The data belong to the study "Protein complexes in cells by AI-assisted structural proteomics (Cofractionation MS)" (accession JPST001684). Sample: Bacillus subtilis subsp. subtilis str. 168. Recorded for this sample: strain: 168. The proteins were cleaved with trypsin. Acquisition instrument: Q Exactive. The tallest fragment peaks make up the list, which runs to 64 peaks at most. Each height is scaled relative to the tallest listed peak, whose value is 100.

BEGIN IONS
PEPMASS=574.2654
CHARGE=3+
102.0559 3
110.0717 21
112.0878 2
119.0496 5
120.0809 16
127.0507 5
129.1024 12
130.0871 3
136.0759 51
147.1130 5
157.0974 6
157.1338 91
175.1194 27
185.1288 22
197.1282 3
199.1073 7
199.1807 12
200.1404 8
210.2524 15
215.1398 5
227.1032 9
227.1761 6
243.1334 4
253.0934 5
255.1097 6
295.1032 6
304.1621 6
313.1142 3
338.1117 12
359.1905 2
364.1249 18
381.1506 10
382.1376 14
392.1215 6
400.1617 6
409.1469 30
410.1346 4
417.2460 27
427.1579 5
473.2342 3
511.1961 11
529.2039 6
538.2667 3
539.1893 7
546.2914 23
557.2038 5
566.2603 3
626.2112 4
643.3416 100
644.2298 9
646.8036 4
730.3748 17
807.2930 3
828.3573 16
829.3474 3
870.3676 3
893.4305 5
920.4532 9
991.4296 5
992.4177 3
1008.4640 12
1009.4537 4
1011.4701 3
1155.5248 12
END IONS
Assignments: 175.1194 is y1 +R; 304.1621 is y2 +E; 417.2460 is y3 +L; 546.2914 is y4 +E; 643.3416 is y5 +P; 730.3748 is y6 +S; 893.4305 is y7 +Y; 1008.4640 is y8 +D; 1155.5248 is y9 +F; 646.8036 is y10++ +H; 185.1288 is b2 +AI; 566.2603 is b5 +EDH; 828.3573 is b7 +FD; 991.4296 is b8 +Y; 157.1338 is a2; 538.2667 is a5; 199.1073 is PE-CO internal; 215.1398 is IE-CO internal; 227.1032 is PE internal; 243.1334 is IE internal; 253.0934 is DH internal; 364.1249 is EDH-H2O internal; 382.1376 is EDH internal; 400.1617 is DHF internal; 529.2039 is EDHF internal; 102.0559 is immonium E; 110.0717 is immonium H; 112.0878 is immonium R-NH3; 120.0809 is immonium F; 136.0759 is immonium Y
Call: AIEDHFDYSPELER (very strong)
Precursor error: +0.2 ppm
Explained intensity: 70%
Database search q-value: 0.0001
Protein match: UTP--glucose-1-phosphate uridylyltransferase (gtaB, Q05852)
Location: 63-76
Protein's organism: Bacillus subtilis